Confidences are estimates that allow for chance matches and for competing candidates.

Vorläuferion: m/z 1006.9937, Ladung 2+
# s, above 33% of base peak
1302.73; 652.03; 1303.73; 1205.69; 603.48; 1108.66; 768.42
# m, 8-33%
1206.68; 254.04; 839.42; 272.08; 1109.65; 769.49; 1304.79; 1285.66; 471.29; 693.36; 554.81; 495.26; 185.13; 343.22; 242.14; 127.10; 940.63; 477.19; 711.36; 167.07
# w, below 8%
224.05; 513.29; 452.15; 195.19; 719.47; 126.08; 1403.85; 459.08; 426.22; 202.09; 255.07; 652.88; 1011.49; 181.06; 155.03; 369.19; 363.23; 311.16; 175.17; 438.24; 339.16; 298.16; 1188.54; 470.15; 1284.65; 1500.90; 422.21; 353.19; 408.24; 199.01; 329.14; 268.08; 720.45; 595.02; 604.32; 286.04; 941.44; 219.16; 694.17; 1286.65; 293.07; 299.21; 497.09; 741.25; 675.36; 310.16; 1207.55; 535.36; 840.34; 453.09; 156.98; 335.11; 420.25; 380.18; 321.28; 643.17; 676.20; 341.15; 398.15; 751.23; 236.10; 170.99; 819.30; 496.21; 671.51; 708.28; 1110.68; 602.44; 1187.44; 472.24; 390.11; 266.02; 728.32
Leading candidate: GPSPSSPTPPPATAPAEQAPR
Confidence: strong
Chemical formula: C87H137N25O30
Mass error: -11.7 ppm
Matched intensity: 72%
Source protein: Glucocorticoid-induced transcript 1 protein (Glcci1, A0A0G2JU60)
Location: 90-110
Residues the ladder does not order: G1-P2, A16-E17
Peaks accounted for:
127.10,a2+
155.03,b2+
175.17,y1+
224.05,b3-H2O+
242.14,b3+
254.04,y2-H2O+
272.08,y2+
311.16,a4+
321.28,b4-H2O+
339.16,b4+
343.22,y3+
398.15,a5+
408.24,b5-H2O+
426.22,b5+
471.29,y4+
472.24,y4+ M+1
495.26,b6-H2O+
496.21,b6-H2O+ M+1
513.29,b6+
554.81,y11++
603.48,y12++
652.03,y13++
671.51,y6+
693.36,b8-H2O+
694.17,b8-H2O+ M+1
711.36,b8+
768.42,y7+
769.49,y7+ M+1
839.42,y8+
840.34,y8+ M+1
940.63,y9+
941.44,y9+ M+1
1011.49,y10+
1108.66,y11+
1109.65,y11+ M+1
1205.69,y12+
1206.68,y12+ M+1
1284.65,y13-H2O+
1285.66,y13-NH3+
1286.65,y13-NH3+ M+1
1302.73,y13+
1303.73,y13+ M+1
1403.85,y14+
1500.90,y15+

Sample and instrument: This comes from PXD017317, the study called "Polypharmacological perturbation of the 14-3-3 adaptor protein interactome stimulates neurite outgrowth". organism=Rattus norvegicus. Conditions of this sample: material: cortical neuron lysate; time: 7 days in vitro; extract: GST-14-3-3 epsilon pull-down. Proteolytic enzyme: trypsin. The experiment used Orbitrap Fusion as its mass spectrometer. The fragment scans are low resolution (about ±0.5 m/z).